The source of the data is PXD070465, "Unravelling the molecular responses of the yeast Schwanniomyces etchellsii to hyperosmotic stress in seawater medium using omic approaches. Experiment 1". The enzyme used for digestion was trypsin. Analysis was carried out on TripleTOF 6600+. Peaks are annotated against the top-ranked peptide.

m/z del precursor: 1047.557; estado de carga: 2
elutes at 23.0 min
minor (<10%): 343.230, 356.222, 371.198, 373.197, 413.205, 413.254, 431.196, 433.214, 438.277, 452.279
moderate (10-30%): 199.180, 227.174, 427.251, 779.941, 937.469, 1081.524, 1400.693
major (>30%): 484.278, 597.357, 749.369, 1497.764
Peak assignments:
* 1400.693 = y13
* 1497.764 = y14 +P
* 749.369 = y14++
* 227.174 = b2 +II
* 356.222 = b3 +E
* 427.251 = b4 +A
* 597.357 = b6 +VA
* 199.180 = a2
Best match: IIEAVAPPSSDLVIQNADNK, 90%
Bond coverage: 5 of 19
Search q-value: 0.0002
Measured neutral mass: 2093.099 Da